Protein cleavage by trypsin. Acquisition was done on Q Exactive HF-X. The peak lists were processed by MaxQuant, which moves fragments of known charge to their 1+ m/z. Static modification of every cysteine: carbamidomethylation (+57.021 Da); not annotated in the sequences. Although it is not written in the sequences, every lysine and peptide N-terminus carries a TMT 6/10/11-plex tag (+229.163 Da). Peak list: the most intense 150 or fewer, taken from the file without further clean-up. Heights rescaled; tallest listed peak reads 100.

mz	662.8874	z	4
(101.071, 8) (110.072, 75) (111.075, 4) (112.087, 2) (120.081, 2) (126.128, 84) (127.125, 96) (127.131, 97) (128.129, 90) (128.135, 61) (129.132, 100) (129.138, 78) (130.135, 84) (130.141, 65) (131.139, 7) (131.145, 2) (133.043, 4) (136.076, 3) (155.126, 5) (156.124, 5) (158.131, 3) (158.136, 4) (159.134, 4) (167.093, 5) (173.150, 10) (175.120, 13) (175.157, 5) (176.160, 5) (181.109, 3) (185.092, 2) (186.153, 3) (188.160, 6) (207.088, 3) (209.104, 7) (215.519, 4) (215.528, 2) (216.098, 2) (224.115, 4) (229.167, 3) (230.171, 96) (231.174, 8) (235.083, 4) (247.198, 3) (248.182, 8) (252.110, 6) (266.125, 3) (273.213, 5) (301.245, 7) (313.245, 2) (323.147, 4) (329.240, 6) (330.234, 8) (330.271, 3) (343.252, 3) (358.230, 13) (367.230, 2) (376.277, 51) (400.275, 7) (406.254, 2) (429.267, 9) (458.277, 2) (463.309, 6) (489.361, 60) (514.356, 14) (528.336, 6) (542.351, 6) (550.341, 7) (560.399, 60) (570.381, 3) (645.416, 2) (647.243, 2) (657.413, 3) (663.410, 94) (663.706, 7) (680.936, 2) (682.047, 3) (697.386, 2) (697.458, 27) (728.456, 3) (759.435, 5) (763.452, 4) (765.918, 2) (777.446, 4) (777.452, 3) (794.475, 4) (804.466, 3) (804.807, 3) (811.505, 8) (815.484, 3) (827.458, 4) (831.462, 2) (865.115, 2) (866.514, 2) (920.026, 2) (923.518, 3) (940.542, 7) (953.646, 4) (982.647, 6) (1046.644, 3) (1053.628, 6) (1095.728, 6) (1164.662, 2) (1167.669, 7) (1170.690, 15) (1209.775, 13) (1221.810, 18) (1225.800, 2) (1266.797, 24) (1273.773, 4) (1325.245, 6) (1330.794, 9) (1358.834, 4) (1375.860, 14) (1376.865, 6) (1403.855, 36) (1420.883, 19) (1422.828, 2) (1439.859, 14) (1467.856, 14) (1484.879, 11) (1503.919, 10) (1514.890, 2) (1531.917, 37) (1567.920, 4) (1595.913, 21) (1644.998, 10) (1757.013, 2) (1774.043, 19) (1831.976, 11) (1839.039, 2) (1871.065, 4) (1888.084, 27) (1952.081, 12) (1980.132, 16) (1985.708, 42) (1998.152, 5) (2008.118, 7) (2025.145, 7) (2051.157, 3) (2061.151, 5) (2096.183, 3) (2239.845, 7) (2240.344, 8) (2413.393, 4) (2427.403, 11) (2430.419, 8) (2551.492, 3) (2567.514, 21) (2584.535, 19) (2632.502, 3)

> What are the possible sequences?
1. QAIM(ox)KLNGHQLENHALK | 99%

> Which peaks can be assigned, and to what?
376.277 y1
489.361 y2
560.399 y3
697.458 y4
811.505 y5
406.254 y5^2
940.542 y6
1053.628 y7
358.230 b1
429.267 b2
542.351 b3
1046.644 b5
1273.773 b7
1330.794 b8
1467.856 b9
1595.913 b10
1952.081 b13
794.475 y5-NH3
923.518 y6-NH3
1164.662 y8-NH3
982.647 b5-CH4SO
1095.728 b6-CH4SO
1209.775 b7-CH4SO
1266.797 b8-CH4SO
1403.855 b9-CH4SO
1531.917 b10-CH4SO
1644.998 b11-CH4SO
1774.043 b12-CH4SO
1888.084 b13-CH4SO
2025.145 b14-CH4SO
2096.183 b15-CH4SO
330.234 a1
514.356 a3
1439.859 a9
1567.920 a10
323.147 int(GHQ)
101.071 imm Q
110.072 imm H
230.171 intact tag
126.128 reporter ion
127.125 reporter ion
127.131 reporter ion
128.129 reporter ion
128.135 reporter ion
129.132 reporter ion
129.138 reporter ion
130.135 reporter ion
130.141 reporter ion
131.139 reporter ion
131.145 reporter ion
111.075 imm H M+1
231.174 intact tag M+1

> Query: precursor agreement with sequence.
m/z calculated: 662.8873. Resulting error: +0.2 ppm.

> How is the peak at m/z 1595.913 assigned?
m/z 1595.913, ion b10, the first 10 residues (QAIMKLNGHQ), charge 1+.

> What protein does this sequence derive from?
Insulin-like growth factor 2 mRNA-binding protein 1 (IGF2BP1, Q9NZI8), residues 134 to 150.

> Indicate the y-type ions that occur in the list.
y1, y2, y3, y4, y5, y6 and y7.